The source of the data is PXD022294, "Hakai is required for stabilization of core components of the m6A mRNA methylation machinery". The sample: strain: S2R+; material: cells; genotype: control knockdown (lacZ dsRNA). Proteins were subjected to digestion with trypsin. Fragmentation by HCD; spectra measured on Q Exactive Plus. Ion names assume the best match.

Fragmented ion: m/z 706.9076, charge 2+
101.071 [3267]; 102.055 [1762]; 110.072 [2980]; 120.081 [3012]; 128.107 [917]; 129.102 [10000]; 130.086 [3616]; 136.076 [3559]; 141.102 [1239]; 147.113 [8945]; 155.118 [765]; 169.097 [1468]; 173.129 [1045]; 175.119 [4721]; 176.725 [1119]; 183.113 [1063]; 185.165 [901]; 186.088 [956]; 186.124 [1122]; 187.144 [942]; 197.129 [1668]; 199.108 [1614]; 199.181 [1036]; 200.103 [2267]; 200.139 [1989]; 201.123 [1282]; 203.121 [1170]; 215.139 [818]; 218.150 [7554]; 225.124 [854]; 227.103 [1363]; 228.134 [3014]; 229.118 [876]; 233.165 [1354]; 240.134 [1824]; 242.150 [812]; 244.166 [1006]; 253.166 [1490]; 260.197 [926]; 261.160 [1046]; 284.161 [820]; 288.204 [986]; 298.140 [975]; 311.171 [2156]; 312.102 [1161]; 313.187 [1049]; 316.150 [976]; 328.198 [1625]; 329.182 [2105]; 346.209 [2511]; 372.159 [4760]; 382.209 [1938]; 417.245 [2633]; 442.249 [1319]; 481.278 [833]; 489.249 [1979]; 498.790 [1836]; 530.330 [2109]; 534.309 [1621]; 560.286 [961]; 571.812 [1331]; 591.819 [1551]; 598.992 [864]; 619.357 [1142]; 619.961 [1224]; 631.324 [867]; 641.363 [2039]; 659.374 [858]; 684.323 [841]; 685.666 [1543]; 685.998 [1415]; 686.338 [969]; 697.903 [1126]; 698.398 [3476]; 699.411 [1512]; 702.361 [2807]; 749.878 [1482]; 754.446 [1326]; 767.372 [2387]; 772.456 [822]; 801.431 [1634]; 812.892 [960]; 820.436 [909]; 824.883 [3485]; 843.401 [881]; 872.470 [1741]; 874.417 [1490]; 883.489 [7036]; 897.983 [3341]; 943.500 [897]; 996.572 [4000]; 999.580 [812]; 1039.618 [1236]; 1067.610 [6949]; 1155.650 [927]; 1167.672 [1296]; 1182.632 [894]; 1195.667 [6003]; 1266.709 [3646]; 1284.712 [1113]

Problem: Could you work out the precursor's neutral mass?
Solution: It is 1411.801 Da, since (m/z − 1.00728) × 2 gives that value.

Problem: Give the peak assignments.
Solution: 147.113 (y1) | 218.150 (y2) | 346.209 (y3) | 417.245 (y4) | 530.330 (y5) | 659.374 (y6) | 772.456 (y7) | 641.363 (b5) | 754.446 (b6) | 883.489 (b7) | 442.249 (b7^2+) | 996.572 (b8) | 498.790 (b8^2+) | 1067.610 (b9) | 534.309 (b9^2+) | 1195.667 (b10) | 1266.709 (b11) | 129.102 (y1-18) | 130.086 (y1-17) | 200.139 (y2-18) | 201.123 (y2-17) | 328.198 (y3-18) | 329.182 (y3-17) | 253.166 (b2-17) | 382.209 (b3-17) | 1039.618 (a9) | 1167.672 (a10) | 697.903 (precursor-18^2+) | 698.398 (precursor-17^2+) | 313.187 (internal-LAQ) | 101.071 (immonium Q) | 102.055 (immonium E)

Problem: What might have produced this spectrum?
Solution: IRELELELAQAK
Chance of being right: 99%

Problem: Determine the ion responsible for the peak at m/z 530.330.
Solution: The ion y5 gives the peak at m/z 530.330; it corresponds to the last 5 residues (LAQAK), charge 1+.

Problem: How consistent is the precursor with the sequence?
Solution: Error in ppm: -2.0 (calculated m/z 706.9090).